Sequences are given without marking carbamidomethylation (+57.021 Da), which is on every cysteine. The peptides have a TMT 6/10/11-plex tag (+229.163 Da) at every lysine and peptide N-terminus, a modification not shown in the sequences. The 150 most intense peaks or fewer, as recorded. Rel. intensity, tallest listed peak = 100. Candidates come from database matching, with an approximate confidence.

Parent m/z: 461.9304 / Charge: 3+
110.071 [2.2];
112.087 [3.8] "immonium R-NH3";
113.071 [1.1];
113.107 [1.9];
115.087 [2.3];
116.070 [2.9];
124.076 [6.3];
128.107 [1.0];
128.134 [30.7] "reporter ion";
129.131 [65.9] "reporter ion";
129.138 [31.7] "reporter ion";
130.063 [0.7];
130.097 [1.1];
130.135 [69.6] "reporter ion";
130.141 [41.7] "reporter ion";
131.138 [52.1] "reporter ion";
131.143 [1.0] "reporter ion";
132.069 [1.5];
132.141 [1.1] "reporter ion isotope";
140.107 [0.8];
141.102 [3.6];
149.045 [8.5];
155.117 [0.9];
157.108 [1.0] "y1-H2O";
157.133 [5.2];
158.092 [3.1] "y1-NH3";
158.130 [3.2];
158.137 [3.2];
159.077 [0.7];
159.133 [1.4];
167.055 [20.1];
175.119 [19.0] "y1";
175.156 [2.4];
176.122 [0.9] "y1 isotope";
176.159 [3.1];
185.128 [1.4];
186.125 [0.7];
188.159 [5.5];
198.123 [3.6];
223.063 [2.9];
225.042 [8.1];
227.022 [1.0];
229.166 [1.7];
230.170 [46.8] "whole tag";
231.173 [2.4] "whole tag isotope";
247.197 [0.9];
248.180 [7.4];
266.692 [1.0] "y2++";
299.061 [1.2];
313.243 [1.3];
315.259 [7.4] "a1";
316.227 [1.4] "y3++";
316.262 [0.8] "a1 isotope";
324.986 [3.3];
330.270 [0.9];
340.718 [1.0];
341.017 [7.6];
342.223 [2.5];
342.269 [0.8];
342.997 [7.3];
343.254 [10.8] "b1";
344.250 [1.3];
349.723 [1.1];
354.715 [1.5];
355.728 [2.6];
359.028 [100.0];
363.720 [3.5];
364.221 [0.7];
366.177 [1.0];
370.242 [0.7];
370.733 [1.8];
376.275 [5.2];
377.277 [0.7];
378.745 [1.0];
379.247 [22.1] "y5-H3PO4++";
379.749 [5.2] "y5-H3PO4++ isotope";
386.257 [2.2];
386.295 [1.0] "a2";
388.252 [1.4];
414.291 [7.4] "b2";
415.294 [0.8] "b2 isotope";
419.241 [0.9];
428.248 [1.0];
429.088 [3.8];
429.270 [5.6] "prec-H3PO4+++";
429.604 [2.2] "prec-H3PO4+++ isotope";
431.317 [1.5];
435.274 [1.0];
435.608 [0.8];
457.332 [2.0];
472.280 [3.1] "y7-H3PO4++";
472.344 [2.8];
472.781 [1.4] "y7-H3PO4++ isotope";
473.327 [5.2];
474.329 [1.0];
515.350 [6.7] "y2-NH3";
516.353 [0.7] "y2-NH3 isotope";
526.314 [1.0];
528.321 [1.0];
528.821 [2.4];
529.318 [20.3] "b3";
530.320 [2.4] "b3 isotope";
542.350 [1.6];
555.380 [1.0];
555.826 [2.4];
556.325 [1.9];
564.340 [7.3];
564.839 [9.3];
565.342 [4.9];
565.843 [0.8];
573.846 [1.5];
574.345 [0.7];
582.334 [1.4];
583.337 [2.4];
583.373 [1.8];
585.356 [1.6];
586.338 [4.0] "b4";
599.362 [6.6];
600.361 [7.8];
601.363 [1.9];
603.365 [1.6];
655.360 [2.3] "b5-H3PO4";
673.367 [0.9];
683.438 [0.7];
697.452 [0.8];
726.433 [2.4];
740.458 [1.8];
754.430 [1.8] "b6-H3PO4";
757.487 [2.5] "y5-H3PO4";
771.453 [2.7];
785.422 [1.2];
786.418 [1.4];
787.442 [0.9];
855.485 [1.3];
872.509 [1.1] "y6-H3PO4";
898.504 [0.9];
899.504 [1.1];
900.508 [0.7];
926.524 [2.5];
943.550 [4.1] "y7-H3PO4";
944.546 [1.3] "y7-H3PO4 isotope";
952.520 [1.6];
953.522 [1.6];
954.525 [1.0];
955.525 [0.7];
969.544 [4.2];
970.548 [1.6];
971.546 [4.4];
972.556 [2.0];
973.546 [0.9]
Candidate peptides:
1) IADGS[Phospho]VKR [0.99]
Elemental formula: C51[13C]8H105N14[15N]2O19P | Cleavages seen: 7 of 7 | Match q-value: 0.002 | Residues whose order the peaks leave open: none

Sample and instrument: Source organism: Homo sapiens. Sample conditions: strain: KKU-100; material: biliary tract cancer cells; extract: IMAC phosphopeptide enrichment. Protease used: trypsin. The data come from Q Exactive.